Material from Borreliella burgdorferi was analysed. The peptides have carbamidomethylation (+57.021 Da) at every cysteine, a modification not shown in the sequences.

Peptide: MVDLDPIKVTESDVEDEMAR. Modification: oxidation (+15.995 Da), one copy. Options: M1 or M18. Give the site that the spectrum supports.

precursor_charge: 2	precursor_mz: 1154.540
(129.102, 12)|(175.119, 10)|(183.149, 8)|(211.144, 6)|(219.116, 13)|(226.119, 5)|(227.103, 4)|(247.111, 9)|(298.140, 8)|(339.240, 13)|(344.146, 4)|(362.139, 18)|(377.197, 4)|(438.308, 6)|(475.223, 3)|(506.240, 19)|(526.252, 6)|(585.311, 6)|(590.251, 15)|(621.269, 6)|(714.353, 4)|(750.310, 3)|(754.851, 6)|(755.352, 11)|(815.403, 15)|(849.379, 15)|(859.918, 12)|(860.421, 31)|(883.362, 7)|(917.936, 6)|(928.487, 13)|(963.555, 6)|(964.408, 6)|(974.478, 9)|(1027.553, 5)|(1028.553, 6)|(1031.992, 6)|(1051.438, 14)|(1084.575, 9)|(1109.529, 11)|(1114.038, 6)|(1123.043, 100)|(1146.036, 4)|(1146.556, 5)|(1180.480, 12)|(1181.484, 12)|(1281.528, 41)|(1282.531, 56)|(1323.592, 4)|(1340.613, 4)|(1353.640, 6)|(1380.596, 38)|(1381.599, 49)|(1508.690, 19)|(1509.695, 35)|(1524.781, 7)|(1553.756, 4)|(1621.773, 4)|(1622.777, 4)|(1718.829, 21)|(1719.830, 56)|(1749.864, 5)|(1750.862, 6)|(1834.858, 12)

The site is M1: M[+15.9949]VDLDPIKVTESDVEDEMAR. Supporting ion data: y11 at 1281.528, y12 at 1380.596 and y15 at 1718.829. Fit: M1, not M18.

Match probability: 99%
Peaks accounted for: 175.119: y1, 377.197: y3, 506.240: y4, 621.269: y5, 750.310: y6, 849.379: y7, 964.408: y8, 1051.438: y9, 1180.480: y10, 1281.528: y11, 1380.596: y12, 1508.690: y13, 754.851: y13++, 1621.773: y14, 1718.829: y15, 859.918: y15++, 247.111: b2, 362.139: b3, 475.223: b4, 590.251: b5, 928.487: b8, 1027.553: b9, 298.140: b3-CH4SO, 526.252: b5-CH4SO, 963.555: b9-CH4SO, 219.116: a2, 1146.036: precursor-NH3++, 339.240: int. PIK, 344.146: int. DLD, 438.308: int. PIKV, 1028.553: b9 13C, 1146.556: precursor-NH3++ 13C, 1181.484: y10 13C, 1282.531: y11 13C, 1381.599: y12 13C, 1509.695: y13 13C, 1622.777: y14 13C